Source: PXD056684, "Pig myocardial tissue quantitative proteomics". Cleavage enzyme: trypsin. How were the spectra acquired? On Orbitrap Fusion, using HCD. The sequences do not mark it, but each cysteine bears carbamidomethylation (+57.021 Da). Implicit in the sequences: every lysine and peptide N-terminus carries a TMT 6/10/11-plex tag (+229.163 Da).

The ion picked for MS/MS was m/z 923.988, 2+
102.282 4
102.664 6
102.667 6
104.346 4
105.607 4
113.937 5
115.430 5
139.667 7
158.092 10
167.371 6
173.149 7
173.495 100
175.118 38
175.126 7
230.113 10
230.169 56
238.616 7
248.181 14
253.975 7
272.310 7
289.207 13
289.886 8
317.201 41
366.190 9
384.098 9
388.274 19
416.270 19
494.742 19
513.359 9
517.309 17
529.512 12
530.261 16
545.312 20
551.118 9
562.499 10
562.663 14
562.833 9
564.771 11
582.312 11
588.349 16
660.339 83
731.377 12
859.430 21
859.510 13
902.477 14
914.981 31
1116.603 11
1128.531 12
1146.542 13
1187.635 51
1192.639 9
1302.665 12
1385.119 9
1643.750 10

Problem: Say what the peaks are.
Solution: 175.12 y1+ | 517.31 y4+ | 588.35 y5+ | 859.51 y8+ | 1116.60 y10+ | 1187.64 y11+ | 1302.67 y12+ | 317.20 b1+ | 416.27 b2+ | 545.31 b3+ | 660.34 b4+ | 731.38 b5+ | 859.43 b6+ | 1146.54 b9+ | 158.09 y1-NH3+ | 1128.53 b9-H2O+ | 289.21 a1+ | 388.27 a2+ | 914.98 parent-H2O++ | 230.11 int(TQ) | 230.17 whole tag

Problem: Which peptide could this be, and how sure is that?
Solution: SVEDAQEASLALTQR, 99%